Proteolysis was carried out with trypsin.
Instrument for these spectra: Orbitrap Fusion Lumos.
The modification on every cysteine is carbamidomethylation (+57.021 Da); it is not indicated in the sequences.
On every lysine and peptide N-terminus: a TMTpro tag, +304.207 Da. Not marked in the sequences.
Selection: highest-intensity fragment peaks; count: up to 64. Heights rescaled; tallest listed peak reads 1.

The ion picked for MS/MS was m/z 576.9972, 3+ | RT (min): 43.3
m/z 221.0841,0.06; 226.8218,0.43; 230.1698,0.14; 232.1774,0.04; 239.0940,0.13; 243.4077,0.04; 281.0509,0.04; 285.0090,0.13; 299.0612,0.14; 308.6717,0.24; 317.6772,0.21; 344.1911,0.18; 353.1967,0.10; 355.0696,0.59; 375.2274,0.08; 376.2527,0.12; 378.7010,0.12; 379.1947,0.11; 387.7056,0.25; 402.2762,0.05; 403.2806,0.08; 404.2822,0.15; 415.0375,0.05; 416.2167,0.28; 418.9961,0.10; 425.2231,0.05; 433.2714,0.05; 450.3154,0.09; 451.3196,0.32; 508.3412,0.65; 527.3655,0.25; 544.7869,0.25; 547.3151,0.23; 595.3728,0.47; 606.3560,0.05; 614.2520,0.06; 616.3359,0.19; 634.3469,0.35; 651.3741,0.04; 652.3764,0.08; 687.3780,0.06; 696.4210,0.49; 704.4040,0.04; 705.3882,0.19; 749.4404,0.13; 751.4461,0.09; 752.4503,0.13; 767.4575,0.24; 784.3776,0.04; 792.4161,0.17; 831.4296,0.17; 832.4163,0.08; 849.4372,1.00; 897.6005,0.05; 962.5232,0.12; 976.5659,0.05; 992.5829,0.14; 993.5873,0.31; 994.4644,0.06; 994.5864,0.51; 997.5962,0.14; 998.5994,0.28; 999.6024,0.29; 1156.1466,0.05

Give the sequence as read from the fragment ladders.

Precursor m/z 576.9972 at 3+ works out to 1727.970 Da neutral mass.

The y ions, taken from the C-terminus, build up from water plus a proton (19.018):
y1 451.3196: +432.3018 = K(+304.21)
y2 508.3412: +57.0216 = G
y3 595.3728: +87.0316 = S
y4 696.4210: +101.0482 = T
y5 767.4575: +71.0365 = A
Step from the final y ion to the whole peptide (MH+): 961.52 = an unassigned stretch

b ladder from the N-terminus, baseline proton = 1.007:
b1 376.2527: +375.2454 = A with the terminal +304.21
b2 433.2714: +57.0187 = G
b3 547.3151: +114.0437 = N
b4 634.3469: +87.0318 = S
b5 705.3882: +71.0413 = A
b6 792.4161: +87.0279 = S
b7 849.4372: +57.0211 = G
b8 962.5232: +113.0860 = L/I

The matched peptide is AGNSASGLATSGK, calculated mass 1727.966 Da. The ladders do not distinguish L from I.

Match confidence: 99%
Peaks accounted for:
* 375.2274 = y5-H2O²⁺
* 376.2527 = b1
* 433.2714 = b2
* 451.3196 = y1
* 508.3412 = y2
* 547.3151 = b3
* 595.3728 = y3
* 606.3560 = a4
* 616.3359 = b4-H2O
* 634.3469 = b4
* 687.3780 = b5-H2O
* 696.4210 = y4
* 705.3882 = b5
* 749.4404 = y5-H2O
* 767.4575 = y5
* 792.4161 = b6
* 831.4296 = b7-H2O
* 832.4163 = b7-NH3
* 849.4372 = b7
* 962.5232 = b8